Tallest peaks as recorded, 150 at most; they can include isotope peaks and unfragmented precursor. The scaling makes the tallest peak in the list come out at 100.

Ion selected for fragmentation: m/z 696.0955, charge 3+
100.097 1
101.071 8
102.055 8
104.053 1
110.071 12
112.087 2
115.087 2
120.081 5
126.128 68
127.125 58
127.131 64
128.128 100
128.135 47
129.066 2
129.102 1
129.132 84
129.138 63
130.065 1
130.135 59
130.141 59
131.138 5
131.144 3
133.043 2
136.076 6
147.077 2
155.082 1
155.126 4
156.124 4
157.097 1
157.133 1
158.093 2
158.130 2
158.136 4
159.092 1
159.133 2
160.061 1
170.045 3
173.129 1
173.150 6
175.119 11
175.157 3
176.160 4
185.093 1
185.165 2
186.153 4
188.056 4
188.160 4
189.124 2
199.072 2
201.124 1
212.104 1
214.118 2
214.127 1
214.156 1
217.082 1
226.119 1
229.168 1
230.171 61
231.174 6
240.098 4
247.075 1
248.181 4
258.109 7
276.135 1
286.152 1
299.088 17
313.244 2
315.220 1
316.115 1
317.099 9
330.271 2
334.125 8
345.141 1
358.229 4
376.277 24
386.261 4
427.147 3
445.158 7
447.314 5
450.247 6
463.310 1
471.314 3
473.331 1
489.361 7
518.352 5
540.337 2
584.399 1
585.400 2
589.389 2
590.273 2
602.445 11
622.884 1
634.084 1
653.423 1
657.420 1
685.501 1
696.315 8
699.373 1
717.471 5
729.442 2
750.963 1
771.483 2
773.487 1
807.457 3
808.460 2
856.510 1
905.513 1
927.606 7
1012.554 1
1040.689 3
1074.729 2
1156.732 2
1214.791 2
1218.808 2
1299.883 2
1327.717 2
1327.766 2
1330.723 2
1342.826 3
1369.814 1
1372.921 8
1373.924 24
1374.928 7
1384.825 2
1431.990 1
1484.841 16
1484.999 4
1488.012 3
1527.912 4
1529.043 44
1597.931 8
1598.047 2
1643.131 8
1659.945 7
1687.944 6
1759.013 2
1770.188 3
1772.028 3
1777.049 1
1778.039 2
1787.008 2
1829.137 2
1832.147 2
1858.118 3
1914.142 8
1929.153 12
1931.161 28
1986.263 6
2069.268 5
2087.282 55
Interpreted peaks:
mz,ion
128.128,tag reporter
129.132,tag reporter
126.128,tag reporter
127.131,tag reporter
129.138,tag reporter
230.171,tag ion
130.135,tag reporter
130.141,tag reporter
127.125,tag reporter
128.135,tag reporter
376.277,y1
1484.841,b8
602.445,y3
102.055,immonium E
1597.931,b9
101.071,immonium Q
489.361,y2
231.174,tag ion iso1
131.138,tag reporter
717.471,y4
131.144,tag reporter
1074.729,y5
1369.814,b7
1012.554,b6
Putative peptide: (+229.16)-SEQLPK(+100.02)K(+229.16)DIIK(+229.16)
Estimated probability: 30%
Alternative assignments: none close

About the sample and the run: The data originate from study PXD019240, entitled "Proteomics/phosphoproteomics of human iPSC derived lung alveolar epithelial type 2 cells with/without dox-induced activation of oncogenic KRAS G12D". Source species: Homo sapiens. Conditions of this sample: strain: iPSC line with NKX2-1 GFP and SFTPC tdTomato reporters; material: iPSC-derived alveolar epithelial type 2 cells; genotype: doxycycline-inducible KRAS G12D in AAVS1; extract: whole proteome; tmt mix: doxycycline vs vehicle. enzyme=trypsin. The instrument in this experiment was Q Exactive HF-X. Fragment peaks have been charge-reduced to 1+ wherever their charge could be determined.